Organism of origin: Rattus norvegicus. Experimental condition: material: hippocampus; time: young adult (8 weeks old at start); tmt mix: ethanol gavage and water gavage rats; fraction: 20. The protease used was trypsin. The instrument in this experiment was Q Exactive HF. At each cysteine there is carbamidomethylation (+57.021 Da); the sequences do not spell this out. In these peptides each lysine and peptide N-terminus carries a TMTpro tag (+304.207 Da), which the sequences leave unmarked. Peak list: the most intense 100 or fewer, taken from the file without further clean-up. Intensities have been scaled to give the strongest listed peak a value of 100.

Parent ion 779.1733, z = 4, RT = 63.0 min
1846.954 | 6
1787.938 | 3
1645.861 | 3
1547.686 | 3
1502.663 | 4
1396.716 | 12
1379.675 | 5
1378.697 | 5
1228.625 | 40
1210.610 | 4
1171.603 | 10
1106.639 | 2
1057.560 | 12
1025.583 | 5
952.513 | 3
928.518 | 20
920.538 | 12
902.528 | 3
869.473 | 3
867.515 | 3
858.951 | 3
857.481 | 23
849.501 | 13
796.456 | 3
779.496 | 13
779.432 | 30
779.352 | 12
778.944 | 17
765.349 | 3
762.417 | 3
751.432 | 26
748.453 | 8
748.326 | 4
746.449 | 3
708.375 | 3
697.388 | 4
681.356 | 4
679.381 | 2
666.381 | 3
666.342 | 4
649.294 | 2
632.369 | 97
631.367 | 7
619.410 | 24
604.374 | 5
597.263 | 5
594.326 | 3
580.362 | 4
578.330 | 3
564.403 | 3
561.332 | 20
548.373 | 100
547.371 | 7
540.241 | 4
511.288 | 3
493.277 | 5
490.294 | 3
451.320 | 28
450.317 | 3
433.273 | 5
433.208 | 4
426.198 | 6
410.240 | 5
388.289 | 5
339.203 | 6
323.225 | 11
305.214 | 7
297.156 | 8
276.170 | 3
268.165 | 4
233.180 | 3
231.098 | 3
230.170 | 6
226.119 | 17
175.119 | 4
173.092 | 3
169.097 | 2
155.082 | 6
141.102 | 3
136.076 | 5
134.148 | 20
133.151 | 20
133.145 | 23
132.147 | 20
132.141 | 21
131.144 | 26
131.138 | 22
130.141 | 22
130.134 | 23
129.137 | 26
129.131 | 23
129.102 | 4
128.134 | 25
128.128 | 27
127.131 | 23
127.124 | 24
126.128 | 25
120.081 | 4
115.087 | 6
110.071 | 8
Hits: {"QGAAPQAENGPAPGLAATTSVATEAPK": "firm"}
Modified residues: only the fixed ones
Chemical formula: C122[13C]14H223N33[15N]4O45
Calculated mass: 3112.6650 Da
Precursor mass error: -0.3 ppm
Bonds covered: 17 of 26
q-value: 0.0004
Source protein: Spliceosome associated factor 3, U4/U6 recycling protein (Sart3, D3ZAS8)
Organism: Rattus norvegicus
Precursor neutral mass: 3112.664 Da
Identified fragments: 126.128 is reporter | 127.124 is reporter | 127.131 is reporter | 128.128 is reporter | 128.134 is reporter | 129.131 is reporter | 129.137 is reporter | 130.134 is reporter | 130.141 is reporter | 131.138 is reporter | 131.144 is reporter | 132.141 is reporter | 132.147 is reporter | 133.145 is reporter | 133.151 is reporter | 134.148 is reporter | 141.102 is int AP-CO | 155.082 is int GP | 169.097 is int AP | 173.092 is int AT | 226.119 is int PQ | 231.098 is int TE | 268.165 is int PGL | 297.156 is int APQ | 305.214 is whole tag | 339.203 is int APGL | 410.240 is int PGLAA | 426.198 is int PQAE | 433.273 is b1 | 451.320 is y1 | 490.294 is b2 | 511.288 is int PGLAAT | 540.241 is int PQAEN | 548.373 is y2 | 561.332 is b3 | 597.263 is int PQAENG | 604.374 is a4 | 619.410 is y3 | 632.369 is b4 | 748.453 is y4 | 849.501 is y5 | 857.481 is b6 | 902.528 is y6-H2O | 920.538 is y6 | 928.518 is b7 | 1057.560 is b8 | 1106.639 is y8 | 1171.603 is b9 | 1210.610 is b10-H2O | 1228.625 is b10 | 1378.697 is b12-H2O | 1396.716 is b12 | 1645.861 is b15-H2O | 1787.938 is b17-H2O